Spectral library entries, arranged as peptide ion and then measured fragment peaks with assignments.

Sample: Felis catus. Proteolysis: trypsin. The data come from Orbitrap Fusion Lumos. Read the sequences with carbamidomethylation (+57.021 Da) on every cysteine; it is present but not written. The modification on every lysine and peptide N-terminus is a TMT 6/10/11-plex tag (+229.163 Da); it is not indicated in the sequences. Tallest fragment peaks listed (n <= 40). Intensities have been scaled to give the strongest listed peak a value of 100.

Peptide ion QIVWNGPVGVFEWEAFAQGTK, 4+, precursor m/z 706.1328
120.080 32 F immonium
136.075 11
155.081 43
159.091 22 W immonium
230.170 16 intact tag
240.170 18
268.165 46
274.121 17
279.170 10
280.111 40
308.106 54
315.112 11
331.143 17
337.186 31
358.228 10 b1
371.171 19
376.275 28 y1
400.200 40 internal VWN
421.190 19
428.196 100
439.200 58
462.180 17
464.266 10
471.312 18 b2
477.322 11 y2
484.255 20
534.344 48 y3
547.269 54
570.380 45 b3
575.264 63
593.275 14
660.353 11
662.402 22 y4
733.440 19 y5
754.404 12
756.459 15 b4
818.924 15
870.500 12 b5
892.459 11
927.522 18 b6
Probability: 0.99

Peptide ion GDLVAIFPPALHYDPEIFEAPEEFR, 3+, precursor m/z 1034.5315
110.071 44 H immonium
120.080 26 F immonium
136.075 20 Y immonium
148.212 18
148.221 36
148.229 43
148.248 54
148.256 45
148.265 21
148.273 17
148.281 16
148.363 13
159.090 16
175.118 14 y1
188.869 14
220.415 13
227.101 19 internal PE
230.169 25 intact tag
266.148 18 internal PPA
322.187 22 y2
376.273 26
379.232 23 internal PPAL
399.748 20
402.217 22 b2
416.155 16 internal HYD
473.285 13
487.887 13
516.290 19 internal PPALH
614.372 25 b4
677.330 13 y5
685.406 88 b5
748.361 31 y6
798.490 71 b6
945.558 96 b7
1323.779 15 b11
1356.647 15
1363.649 100 y11
1478.692 24
1513.631 16
1555.219 14
Probability: 0.99

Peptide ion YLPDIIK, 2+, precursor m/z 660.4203
110.071 22
120.081 16
136.075 21 Y immonium
175.119 11
177.540 6
188.159 10
213.087 9 internal PD
230.170 98 intact tag
248.180 15
326.171 10 internal LPD
343.255 11
358.229 6
365.239 28 a1
376.276 75 y1
393.234 94 b1
463.309 9
473.329 8
478.324 16 a2
489.360 18 y2
506.319 51 b2
534.306 8
534.347 8
559.333 7
587.371 12
602.445 45 y3
605.820 8
647.429 12
653.111 6
658.399 7
717.471 8 y4
718.399 42 b4
729.411 14
785.473 6
814.526 100 y5
831.482 19 b5
927.608 19 y6
944.568 11 b6
1090.675 9
1161.708 19
1162.710 35
Probability: 0.99

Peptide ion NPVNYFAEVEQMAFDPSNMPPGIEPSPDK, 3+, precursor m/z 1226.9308
230.170 25 intact tag
288.202 42
299.134 15 internal PSN
337.223 11
344.212 25 b1
345.196 28
365.217 18 internal PPGI
376.275 50 y1
430.174 19 internal PSNM
458.280 34
494.260 26 internal PPGIE
518.275 33
540.334 15 b3
543.368 11
545.201 11
571.364 69
582.796 14
588.354 32 y3
631.338 12
632.334 20
633.350 92 y10^2
654.375 28 b4
684.448 56
772.438 100 y5
817.439 44 b5
883.470 18 y6-18
890.422 12
896.527 12
901.479 19 y6
964.508 30 b6
1035.545 26 b7
1071.586 21 y8
1128.550 17
1164.583 36 b8
1168.639 21 y9
1263.651 19 b9
1265.688 57 y10
1392.694 14 b10
1557.793 10
1769.873 17
Probability: 0.99

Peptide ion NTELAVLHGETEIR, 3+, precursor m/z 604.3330
110.071 29 H immonium
148.215 13
148.223 15
148.241 44
148.250 23
148.259 15
148.267 8
175.119 16 y1
194.204 8
230.170 33 intact tag
237.168 12
248.181 21
249.204 7
277.163 9
288.204 12 y2
325.187 8
338.216 7
376.276 34
421.212 24 y7^2
473.293 10
473.329 24
518.292 11 y4
555.308 7
572.332 100
572.379 9
574.304 15 b3
628.388 12
646.338 7
663.307 7
687.388 20 b4
688.865 12 b11-18^2
699.421 9
704.357 35 y6
718.364 13
724.386 18
758.424 56 b5
841.415 36 y7
857.492 41 b6
955.564 9
970.578 18 b7
Probability: 0.99